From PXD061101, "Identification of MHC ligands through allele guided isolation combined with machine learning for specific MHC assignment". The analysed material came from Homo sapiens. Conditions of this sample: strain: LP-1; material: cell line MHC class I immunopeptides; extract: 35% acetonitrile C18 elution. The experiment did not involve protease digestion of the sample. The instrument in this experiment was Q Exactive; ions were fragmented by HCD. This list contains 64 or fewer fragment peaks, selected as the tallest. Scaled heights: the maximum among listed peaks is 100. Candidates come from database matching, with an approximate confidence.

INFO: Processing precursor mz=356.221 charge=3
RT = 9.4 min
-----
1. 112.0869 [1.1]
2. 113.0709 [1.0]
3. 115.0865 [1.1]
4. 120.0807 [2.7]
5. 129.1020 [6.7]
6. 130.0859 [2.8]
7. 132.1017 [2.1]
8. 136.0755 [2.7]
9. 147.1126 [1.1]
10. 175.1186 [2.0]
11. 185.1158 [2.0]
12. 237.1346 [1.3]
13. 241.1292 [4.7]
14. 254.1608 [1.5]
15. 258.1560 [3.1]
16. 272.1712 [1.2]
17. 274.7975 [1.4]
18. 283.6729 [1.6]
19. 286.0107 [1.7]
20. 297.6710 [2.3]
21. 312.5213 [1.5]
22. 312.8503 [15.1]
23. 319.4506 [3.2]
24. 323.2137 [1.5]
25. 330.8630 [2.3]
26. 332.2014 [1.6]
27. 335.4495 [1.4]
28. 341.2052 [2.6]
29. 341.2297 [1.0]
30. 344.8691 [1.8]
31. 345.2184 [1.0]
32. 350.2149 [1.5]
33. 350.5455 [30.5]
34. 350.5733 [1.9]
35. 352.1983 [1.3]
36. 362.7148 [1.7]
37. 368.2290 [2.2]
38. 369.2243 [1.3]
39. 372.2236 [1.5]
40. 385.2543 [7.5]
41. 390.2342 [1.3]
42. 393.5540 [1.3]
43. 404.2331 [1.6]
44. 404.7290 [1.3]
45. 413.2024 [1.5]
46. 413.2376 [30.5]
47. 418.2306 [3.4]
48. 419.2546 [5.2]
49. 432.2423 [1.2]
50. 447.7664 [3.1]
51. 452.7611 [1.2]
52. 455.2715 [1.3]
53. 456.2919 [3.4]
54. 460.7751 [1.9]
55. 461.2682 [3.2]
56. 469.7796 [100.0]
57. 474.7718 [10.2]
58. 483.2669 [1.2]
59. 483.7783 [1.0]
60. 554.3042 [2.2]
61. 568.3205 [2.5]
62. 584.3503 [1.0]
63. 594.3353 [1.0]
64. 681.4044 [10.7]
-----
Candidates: {"KTRPQAPRL": "99%"}
Modified residues: none | Molecular formula: C46H83N17O12 | Calculated mass: 1065.6407 Da | Cleavages seen: 7 of 8 | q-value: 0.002 | From protein: Endoplasmic reticulum junction formation protein lunapark (LNPK, Q9C0E8) | Protein's organism: Homo sapiens | Observed mass: 1065.641 Da | Order taken from the database: P7-R8
Assignments:
-----
1. 112.0869 [1.1] "imm(R-NH3)"
2. 113.0709 [1.0] "unassigned"
3. 115.0865 [1.1] "unassigned"
4. 120.0807 [2.7] "unassigned"
5. 129.1020 [6.7] "unassigned"
6. 130.0859 [2.8] "unassigned"
7. 132.1017 [2.1] "y_1"
8. 136.0755 [2.7] "unassigned"
9. 147.1126 [1.1] "unassigned"
10. 175.1186 [2.0] "unassigned"
11. 185.1158 [2.0] "b_3-NH3++"
12. 237.1346 [1.3] "unassigned"
13. 241.1292 [4.7] "unassigned"
14. 254.1608 [1.5] "RP internal"
15. 258.1560 [3.1] "TR internal"
16. 272.1712 [1.2] "unassigned"
17. 274.7975 [1.4] "unassigned"
18. 283.6729 [1.6] "unassigned"
19. 286.0107 [1.7] "unassigned"
20. 297.6710 [2.3] "b_5-NH3++"
21. 312.5213 [1.5] "unassigned"
22. 312.8503 [15.1] "unassigned"
23. 319.4506 [3.2] "unassigned"
24. 323.2137 [1.5] "unassigned"
25. 330.8630 [2.3] "unassigned"
26. 332.2014 [1.6] "unassigned"
27. 335.4495 [1.4] "unassigned"
28. 341.2052 [2.6] "y_6++"
29. 341.2297 [1.0] "unassigned"
30. 344.8691 [1.8] "unassigned"
31. 345.2184 [1.0] "unassigned"
32. 350.2149 [1.5] "parent-H2O+++"
33. 350.5455 [30.5] "parent-NH3+++"
34. 350.5733 [1.9] "unassigned"
35. 352.1983 [1.3] "unassigned"
36. 362.7148 [1.7] "unassigned"
37. 368.2290 [2.2] "y_3-NH3"
38. 369.2243 [1.3] "b_3-NH3"
39. 372.2236 [1.5] "unassigned"
40. 385.2543 [7.5] "y_3"
41. 390.2342 [1.3] "unassigned"
42. 393.5540 [1.3] "unassigned"
43. 404.2331 [1.6] "unassigned"
44. 404.7290 [1.3] "unassigned"
45. 413.2024 [1.5] "unassigned"
46. 413.2376 [30.5] "unassigned"
47. 418.2306 [3.4] "unassigned"
48. 419.2546 [5.2] "y_7++"
49. 432.2423 [1.2] "unassigned"
50. 447.7664 [3.1] "unassigned"
51. 452.7611 [1.2] "unassigned"
52. 455.2715 [1.3] "unassigned"
53. 456.2919 [3.4] "y_4"
54. 460.7751 [1.9] "y_8-H2O++"
55. 461.2682 [3.2] "y_8-NH3++"
56. 469.7796 [100.0] "y_8++"
57. 474.7718 [10.2] "unassigned"
58. 483.2669 [1.2] "TRPQ internal"
59. 483.7783 [1.0] "unassigned"
60. 554.3042 [2.2] "unassigned"
61. 568.3205 [2.5] "unassigned"
62. 584.3503 [1.0] "y_5"
63. 594.3353 [1.0] "b_5-NH3"
64. 681.4044 [10.7] "y_6"
-----